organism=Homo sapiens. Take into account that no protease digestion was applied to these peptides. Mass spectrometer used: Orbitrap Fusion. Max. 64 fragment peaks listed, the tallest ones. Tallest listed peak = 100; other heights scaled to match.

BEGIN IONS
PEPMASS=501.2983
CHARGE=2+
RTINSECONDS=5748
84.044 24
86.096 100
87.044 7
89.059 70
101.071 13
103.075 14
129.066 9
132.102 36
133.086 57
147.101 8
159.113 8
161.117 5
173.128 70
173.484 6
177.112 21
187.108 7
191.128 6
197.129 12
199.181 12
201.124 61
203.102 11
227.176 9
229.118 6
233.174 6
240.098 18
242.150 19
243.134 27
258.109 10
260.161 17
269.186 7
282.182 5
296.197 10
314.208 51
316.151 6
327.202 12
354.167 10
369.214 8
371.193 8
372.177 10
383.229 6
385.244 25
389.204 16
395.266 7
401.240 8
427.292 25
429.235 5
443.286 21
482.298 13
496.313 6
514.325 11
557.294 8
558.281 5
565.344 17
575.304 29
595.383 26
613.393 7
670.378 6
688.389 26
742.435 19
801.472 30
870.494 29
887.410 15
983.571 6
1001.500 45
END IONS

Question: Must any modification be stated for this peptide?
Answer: Nope.

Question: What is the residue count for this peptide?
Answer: The peptide has 9 residues.

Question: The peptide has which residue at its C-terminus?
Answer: Leucine or isoleucine [L/I].

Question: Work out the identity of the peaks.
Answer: 132.102 (y1 +L) | 260.161 (y2 +Q) | 389.204 (y3 +E) | 575.304 (y5 +SV) | 688.389 (y6 +I) | 801.472 (y7 +I) | 201.124 (b2 +SL) | 314.208 (b3 +I) | 427.292 (b4 +I) | 514.325 (b5 +S) | 613.393 (b6 +V) | 742.435 (b7 +E) | 870.494 (b8 +Q) | 242.150 (y2-H2O) | 243.134 (y2-NH3) | 371.193 (y3-H2O) | 372.177 (y3-NH3) | 557.294 (y5-H2O) | 558.281 (y5-NH3) | 670.378 (y6-H2O) | 296.197 (b3-H2O) | 496.313 (b5-H2O) | 595.383 (b6-H2O) | 173.128 (a2) | 159.113 (int. SV-CO) | 187.108 (int. SV) | 199.181 (int. LI-CO) | 227.176 (int. LI) | 229.118 (int. VE) | 240.098 (int. EQ-H2O) | 258.109 (int. EQ) | 316.151 (int. SVE) | 429.235 (int. ISVE) | 84.044 (imm(E-H2O)) | 86.096 (imm(L/I)) | 101.071 (imm(Q))

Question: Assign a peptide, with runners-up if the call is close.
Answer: SLIISVEQL [high]

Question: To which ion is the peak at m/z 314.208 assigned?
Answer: Assignment for m/z 314.208: b3, i.e. the first 3 residues (SLI), charge 1+.

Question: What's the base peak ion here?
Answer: m/z 86.096 corresponds to imm(L/I), i.e. the immonium ion of leucine or isoleucine.

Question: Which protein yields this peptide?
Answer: Ubiquitin carboxyl-terminal hydrolase 1 (USP1, O94782), residues 151 to 159.

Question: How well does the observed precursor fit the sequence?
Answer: The computed m/z is 501.2975; the error is therefore +1.6 ppm.